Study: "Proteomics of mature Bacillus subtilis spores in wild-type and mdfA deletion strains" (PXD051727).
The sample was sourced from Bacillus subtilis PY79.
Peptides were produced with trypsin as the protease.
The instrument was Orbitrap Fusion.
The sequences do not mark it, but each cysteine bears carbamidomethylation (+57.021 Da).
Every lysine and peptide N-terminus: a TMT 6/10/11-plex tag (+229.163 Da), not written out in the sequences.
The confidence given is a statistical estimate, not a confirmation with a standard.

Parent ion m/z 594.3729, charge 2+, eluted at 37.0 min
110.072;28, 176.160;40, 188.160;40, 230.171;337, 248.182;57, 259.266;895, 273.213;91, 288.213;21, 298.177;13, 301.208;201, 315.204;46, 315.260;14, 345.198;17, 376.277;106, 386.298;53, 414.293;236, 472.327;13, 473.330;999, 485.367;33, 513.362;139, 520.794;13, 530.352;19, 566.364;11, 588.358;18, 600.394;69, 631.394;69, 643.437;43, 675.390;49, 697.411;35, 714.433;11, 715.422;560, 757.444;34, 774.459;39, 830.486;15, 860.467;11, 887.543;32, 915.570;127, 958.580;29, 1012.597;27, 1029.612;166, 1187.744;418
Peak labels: 230.171 (intact tag) | 273.213 (a(1)) | 301.208 (b(1)) | 376.277 (y(1)) | 386.298 (a(2)) | 414.293 (b(2)) | 473.330 (y(2)) | 485.367 (a(3)) | 513.362 (b(3)) | 588.358 (y(3)) | 600.394 (b(4)) | 675.390 (y(4)) | 697.411 (b(5)-18) | 715.422 (b(5)) | 774.459 (y(5)) | 887.543 (y(6)) | 1187.744 (parent)
Candidate: ALVSDPK
Est. probability: 99%
Modified residues: only the fixed ones | Chemical formula: C48[13C]8H96N10[15N]2O15 | Calculated monoisotopic mass: 1186.7327 Da | Mass error: -1.2 ppm | Share of listed intensity explained: 66% | Protein: Uncharacterized protein YraE (yraE, O06011) | Residues: 30-36 | Species: Bacillus subtilis | Order taken from the database: none